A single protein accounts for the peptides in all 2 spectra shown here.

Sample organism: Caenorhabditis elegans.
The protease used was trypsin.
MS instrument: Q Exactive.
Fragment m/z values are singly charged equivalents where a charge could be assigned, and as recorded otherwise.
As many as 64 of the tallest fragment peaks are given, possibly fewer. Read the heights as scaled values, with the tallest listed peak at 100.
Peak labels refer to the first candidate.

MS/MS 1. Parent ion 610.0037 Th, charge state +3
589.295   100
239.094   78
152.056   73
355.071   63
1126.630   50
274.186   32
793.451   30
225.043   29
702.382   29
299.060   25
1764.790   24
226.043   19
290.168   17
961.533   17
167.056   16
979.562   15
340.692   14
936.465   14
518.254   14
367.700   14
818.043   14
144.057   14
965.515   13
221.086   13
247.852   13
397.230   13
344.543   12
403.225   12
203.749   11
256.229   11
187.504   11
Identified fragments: 274.186 y2; 340.692 b6(2+); 397.230 b7(2+); 403.225 y3; 518.254 y4; 589.295 y5; 702.382 y6; 793.451 b7; 936.465 y8; 961.533 b9-18; 979.562 b9; 1126.630 b10
Leading candidate: TPIRPDLVSFIADQ(+0.98)VR
Estimated confidence: 98%
Other contenders: none found

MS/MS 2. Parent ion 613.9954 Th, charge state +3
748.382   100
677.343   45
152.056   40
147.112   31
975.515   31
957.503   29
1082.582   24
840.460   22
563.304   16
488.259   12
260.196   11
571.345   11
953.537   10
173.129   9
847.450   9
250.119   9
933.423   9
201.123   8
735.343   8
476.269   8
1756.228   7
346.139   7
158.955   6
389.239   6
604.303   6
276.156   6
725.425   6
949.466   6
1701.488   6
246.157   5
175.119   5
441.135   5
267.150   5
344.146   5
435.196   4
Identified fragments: 147.112 y1; 173.129 int(TV-28); 201.123 int(TV); 260.196 y2; 389.239 y3; 476.269 y4; 488.259 b9-18(2+); 563.304 y5; 571.345 b5; 677.343 y6; 748.382 y7; 847.450 y8; 975.515 b9-18
Leading candidate: KLDTIYGTTVANSSQ(+0.98)LK
Estimated confidence: 98%
Other contenders: none found

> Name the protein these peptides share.
Large ribosomal subunit protein uL4 (rpl-4, O02056).

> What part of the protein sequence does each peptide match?
TPIRPDLVSFIADQVR (29-44), KLDTIYGTTVANSSQLK (258-274).

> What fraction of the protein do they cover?
Of the 345 residues in the protein, the peptides cover 33, or 10%.